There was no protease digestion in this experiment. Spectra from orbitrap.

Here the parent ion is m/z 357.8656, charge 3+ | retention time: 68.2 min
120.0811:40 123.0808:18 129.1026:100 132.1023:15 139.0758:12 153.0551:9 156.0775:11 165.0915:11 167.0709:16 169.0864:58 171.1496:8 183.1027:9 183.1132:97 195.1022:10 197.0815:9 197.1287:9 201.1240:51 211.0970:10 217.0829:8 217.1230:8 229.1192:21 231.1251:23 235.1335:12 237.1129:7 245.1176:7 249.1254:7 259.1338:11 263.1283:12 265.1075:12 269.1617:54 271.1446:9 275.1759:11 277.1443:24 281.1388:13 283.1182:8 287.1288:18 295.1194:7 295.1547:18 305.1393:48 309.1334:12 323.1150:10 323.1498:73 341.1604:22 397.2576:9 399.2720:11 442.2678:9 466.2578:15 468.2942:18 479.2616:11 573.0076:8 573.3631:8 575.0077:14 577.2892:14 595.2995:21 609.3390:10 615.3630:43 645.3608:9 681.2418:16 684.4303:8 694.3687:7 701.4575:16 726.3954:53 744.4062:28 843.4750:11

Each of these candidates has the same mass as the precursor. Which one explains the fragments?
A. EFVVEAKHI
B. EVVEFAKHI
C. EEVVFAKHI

B, peptide EVVEFAKHI. Match counts for b and y ions: 4 for A, 8 for B and 5 for C.

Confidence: 99%
Labelled peaks:
132.1023: y1
269.1617: y2
397.2576: y3
468.2942: y4
615.3630: y5
744.4062: y6
843.4750: y7
229.1192: b2
726.3954: y6-H2O
201.1240: a2
120.0811: Imm-F